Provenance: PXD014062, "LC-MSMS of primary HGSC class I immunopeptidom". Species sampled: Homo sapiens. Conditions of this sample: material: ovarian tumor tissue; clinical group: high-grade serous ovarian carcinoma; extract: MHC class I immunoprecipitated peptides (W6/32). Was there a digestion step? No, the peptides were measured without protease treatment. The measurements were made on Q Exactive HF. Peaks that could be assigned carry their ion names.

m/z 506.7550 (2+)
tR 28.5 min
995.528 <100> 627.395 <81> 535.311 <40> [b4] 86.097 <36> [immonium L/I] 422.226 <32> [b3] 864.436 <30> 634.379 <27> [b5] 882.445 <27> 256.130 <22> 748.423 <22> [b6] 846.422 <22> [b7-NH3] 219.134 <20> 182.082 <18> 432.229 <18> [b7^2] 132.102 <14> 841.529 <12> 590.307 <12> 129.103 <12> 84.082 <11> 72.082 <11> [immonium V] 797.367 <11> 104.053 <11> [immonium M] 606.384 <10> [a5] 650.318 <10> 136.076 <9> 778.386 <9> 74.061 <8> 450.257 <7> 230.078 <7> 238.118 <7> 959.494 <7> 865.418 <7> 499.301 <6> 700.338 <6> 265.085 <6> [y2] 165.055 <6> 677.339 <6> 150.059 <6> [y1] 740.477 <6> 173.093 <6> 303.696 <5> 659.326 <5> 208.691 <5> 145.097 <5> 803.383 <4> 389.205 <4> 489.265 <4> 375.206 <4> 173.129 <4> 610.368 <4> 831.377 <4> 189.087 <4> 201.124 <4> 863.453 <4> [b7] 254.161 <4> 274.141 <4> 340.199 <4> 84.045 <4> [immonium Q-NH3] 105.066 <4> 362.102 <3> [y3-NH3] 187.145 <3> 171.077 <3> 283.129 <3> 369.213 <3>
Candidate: RQHIVNDM, probability 0.99
Modified residues: none
Chemical formula: C41H69N15O13S
Monoisotopic mass: 1011.4920 Da
Error: +3.4 ppm
Source protein: Protein NDRG1 (NDRG1, Q92597)
Residues: 212-219
Species: Homo sapiens
Precursor neutral mass: 1011.495 Da
Order taken from the database: R1-H3
Probably co-isolated: ATTLPIRNK/2 at m/z 507.31, with 173.093 (b2); 274.141 (b3); 627.395 (y5); 740.477 (y6); 841.529 (y7)